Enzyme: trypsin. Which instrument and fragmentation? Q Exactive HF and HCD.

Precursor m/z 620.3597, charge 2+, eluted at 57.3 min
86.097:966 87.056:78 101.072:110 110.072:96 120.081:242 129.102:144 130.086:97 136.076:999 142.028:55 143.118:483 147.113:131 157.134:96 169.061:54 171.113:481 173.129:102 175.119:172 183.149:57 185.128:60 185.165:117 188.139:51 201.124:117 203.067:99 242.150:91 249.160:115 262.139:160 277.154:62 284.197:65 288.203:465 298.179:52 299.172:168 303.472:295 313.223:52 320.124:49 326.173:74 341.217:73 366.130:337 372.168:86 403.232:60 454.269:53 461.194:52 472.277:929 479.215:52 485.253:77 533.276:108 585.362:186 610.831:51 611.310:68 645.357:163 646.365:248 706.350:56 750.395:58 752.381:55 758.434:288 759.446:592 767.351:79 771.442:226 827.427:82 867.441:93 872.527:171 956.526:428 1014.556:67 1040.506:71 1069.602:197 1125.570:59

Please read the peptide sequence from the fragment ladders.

Precursor (2+) at m/z 620.3597: neutral mass 1238.705 Da.

In the y series, reading runs from the C-terminus and begins at water plus a proton (19.018):
y1 147.113: +128.095 = K
y2 262.139: +115.026 = D
y4 472.277: +210.138 = a mass that would fit L/I + P
y5 585.362: +113.085 = L/I
y6 771.442: +186.080 = W
y8 956.526: +185.084 = a mass that would fit A + N, or G + Q
y9 1069.602: +113.076 = L/I
From the final y ion to the whole peptide (MH+): 170.11 = a mass that would fit A + V, or G + L/I

b series, read from the N-terminus, starting from a proton (1.007):
b2 171.113: +170.106 = a mass that would fit A + V, or G + L/I
b3 284.197: +113.084 = L/I
b4 341.217: +57.020 = G

Joining the ladders at b 341.217 and y 771.442: 128.06 = Q

Reading, N- to C-terminus: [gap 170.106]LGQWL[gap 210.138]DK (unresolved stretches are given as masses). Mass does not tell L from I, so L stands for either.

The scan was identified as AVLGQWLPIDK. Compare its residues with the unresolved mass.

Gap 170.106 -> AV (170.106)
Gap 210.138 -> PI (210.137)
Peptide mass: 1238.702 Da (calculated).

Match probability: 0.99
Fragment annotation: {"86.097": "immonium L/I", "101.072": "immonium Q", "129.102": "y1-18", "130.086": "y1-17", "143.118": "a2", "147.113": "y1", "171.113": "b2", "262.139": "y2", "284.197": "b3", "299.172": "internal-LGQ", "313.223": "a4", "326.173": "internal-PID", "341.217": "b4", "372.168": "internal-GQW", "454.269": "y4-18", "472.277": "y4", "485.253": "internal-LGQW", "585.362": "y5", "771.442": "y6", "956.526": "y8", "1069.602": "y9"}
Likely co-fragmented peptide: SDYILLEDLR (2+), giving y1 175.119, b2 203.067, y2 288.203, b3 366.130, y3 403.232, b4 479.215, y5 645.357